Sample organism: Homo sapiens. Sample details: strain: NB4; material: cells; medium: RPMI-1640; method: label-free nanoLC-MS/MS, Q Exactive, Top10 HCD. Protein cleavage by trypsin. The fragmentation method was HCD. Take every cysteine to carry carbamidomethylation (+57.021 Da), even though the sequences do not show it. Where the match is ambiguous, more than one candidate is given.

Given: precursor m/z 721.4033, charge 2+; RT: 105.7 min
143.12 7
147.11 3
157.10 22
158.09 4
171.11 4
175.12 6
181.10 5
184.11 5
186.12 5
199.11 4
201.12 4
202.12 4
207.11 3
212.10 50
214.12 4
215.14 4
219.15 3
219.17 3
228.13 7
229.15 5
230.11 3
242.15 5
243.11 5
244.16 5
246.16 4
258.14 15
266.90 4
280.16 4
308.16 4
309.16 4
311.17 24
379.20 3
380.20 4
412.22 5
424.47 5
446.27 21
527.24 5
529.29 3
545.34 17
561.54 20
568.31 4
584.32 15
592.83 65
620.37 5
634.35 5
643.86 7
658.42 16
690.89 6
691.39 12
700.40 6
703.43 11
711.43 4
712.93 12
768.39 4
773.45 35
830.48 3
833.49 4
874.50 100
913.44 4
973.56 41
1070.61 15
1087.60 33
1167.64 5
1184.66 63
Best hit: [+43.0058]-LTPNVTDIVSIAR (0.99)
PTMs: carbamylation on the N-terminus
Elemental formula: C62H108N18O21
Theoretical neutral mass: 1440.7936 Da
Share of listed intensity explained: 74%
Peaks accounted for:
157.10 b1
158.09 y1-NH3
171.11 internal-TP-CO
175.12 y1
181.10 internal-TP-H2O
184.11 internal-PN-CO
186.12 internal-NV-CO
199.11 internal-TP
201.12 internal-VT
212.10 internal-PN
214.12 internal-NV
246.16 y2
258.14 b2
311.17 internal-PNV
412.22 internal-TPNV
446.27 y4
527.24 internal-PNVTD
545.34 y5
568.31 b5
584.32 y11-NH3++
592.83 y11++
634.35 y12-H2O++
658.42 y6
773.45 y7
874.50 y8
973.56 y9
1087.60 y10
1167.64 y11-NH3
1184.66 y11